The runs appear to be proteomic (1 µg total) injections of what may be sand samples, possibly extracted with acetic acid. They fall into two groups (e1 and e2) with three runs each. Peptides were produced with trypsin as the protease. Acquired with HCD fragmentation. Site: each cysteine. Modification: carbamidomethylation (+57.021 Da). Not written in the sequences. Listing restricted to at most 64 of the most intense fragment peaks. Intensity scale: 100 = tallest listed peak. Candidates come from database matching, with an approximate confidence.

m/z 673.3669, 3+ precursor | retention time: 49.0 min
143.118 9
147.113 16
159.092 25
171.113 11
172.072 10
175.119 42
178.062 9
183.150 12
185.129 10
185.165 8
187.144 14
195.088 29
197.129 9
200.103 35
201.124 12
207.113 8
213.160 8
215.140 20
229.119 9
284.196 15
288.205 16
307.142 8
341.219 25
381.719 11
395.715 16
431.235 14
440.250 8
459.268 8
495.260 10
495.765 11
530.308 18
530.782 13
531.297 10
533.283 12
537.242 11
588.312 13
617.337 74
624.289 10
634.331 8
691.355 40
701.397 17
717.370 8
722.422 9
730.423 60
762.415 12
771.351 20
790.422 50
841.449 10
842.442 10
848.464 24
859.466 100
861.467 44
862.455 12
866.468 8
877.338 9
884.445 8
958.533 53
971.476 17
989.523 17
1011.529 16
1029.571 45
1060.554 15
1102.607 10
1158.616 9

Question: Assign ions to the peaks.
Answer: y7 859.47 | y5 617.34 | y6 730.42 | y8 958.53 | b9 790.42 | y9 1029.57 | b10 861.47 | y1 175.12 | b8 691.36 | AQ internal 200.10 | b2 195.09 | y4 530.31 | b11 989.52 | b9^2 395.72 | y2 288.21 | b12 1060.55 | b10^2 431.24 | b12^2 530.78 | LS internal 201.12 | b6 533.28 | b11^2 M+1 495.77 | IG internal 171.11 | y7-NH3 842.44 | y7-H2O 841.45 | b11^2 495.26 | IG-CO internal 143.12 | VE internal 229.12 | b7 634.33 | PIGAT internal 440.25

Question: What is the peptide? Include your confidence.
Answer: GHPIGATGVAQAVELSNQLR - 0.99

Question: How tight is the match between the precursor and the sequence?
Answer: Theory gives m/z 673.3641; the error is then +4.2 ppm.

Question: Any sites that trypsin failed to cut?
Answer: None.